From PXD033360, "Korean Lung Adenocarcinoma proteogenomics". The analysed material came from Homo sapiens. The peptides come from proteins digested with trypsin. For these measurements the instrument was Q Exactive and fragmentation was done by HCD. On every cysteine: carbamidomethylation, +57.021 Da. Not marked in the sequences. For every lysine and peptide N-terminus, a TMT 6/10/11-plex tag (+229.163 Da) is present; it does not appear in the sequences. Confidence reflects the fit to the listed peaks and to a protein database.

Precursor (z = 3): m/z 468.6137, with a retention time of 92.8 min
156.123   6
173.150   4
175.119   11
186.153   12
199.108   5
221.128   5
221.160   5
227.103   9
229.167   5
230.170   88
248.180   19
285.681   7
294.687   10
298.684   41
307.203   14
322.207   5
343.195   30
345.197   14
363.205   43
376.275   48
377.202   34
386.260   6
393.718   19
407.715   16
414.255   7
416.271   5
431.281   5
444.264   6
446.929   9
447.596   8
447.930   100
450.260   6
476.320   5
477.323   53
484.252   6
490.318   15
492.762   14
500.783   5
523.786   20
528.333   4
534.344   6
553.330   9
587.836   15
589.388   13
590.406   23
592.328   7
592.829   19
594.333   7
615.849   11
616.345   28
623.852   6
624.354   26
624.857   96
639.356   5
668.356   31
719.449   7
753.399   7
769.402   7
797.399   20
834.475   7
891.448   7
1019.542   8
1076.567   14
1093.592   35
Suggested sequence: PSRDELTK
Confidence: firm
Elemental formula: C55[13C]8H108N14[15N]2O19 | Cleavages seen: 6 of 7 | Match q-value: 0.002 | Precursor neutral mass: 1402.819 Da | Cleavage: one end was not made by the enzyme | Residues the ladder does not order: P1-S2
Peak annotations: {"cleaved tag": 230.17, "y(2)+": 477.32, "y(1)+": 376.28, "b(4)-NH3+": 668.36, "b(4)++": 343.20, "y(3)+": 590.41, "b(5)-NH3+": 797.40, "b(5)++": 407.72, "b(3)-NH3+": 553.33, "y(4)+": 719.45, "b(3)++": 285.68, "b(2)+": 414.26, "y(5)+": 834.48, "a(2)+": 386.26}